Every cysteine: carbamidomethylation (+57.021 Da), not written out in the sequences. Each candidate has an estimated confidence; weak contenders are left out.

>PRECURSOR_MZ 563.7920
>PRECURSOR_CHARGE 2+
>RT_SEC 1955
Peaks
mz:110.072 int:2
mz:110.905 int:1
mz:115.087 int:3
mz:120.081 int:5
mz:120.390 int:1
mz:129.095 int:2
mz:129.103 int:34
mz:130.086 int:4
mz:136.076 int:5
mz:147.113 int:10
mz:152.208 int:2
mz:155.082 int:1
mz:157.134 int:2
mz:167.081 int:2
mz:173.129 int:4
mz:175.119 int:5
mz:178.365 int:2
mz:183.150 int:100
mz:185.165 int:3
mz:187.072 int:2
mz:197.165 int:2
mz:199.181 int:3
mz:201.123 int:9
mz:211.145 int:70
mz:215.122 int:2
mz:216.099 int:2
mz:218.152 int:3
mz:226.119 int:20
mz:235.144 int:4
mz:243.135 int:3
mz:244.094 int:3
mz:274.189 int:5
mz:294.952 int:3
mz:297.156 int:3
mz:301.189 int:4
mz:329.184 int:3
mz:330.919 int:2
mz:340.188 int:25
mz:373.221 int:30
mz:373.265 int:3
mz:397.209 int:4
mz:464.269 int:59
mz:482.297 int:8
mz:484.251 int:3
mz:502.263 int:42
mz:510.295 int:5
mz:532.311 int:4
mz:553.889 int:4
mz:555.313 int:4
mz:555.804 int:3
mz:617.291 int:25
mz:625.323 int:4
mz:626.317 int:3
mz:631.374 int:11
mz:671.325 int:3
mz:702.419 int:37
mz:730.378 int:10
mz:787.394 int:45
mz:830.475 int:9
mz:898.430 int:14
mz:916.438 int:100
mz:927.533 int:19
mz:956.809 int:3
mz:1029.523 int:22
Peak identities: 175.119 y1 +R, 373.221 y3 +PT, 502.263 y4 +E, 617.291 y5 +D, 730.378 y6 +L, 787.394 y7 +G, 916.438 y8 +E, 1029.523 y9 +L, 211.145 b2 +PL, 340.188 b3 +E, 397.209 b4 +G, 510.295 b5 +L, 625.323 b6 +D, 484.251 y4-H2O, 898.430 y8-H2O, 183.150 a2, 482.297 a5, 187.072 internal EG, 243.135 internal LE
Suggested sequence: PLEGLDEPTR (99%)
Modified residues: none
Elemental formula: C48H79N13O18
Precursor error: +2.5 ppm
Intensity explained: 62%
Taxon: Homo sapiens
Measured neutral mass: 1125.569 Da

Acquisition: Sample source (organism): Homo sapiens. Precursors were fragmented using HCD.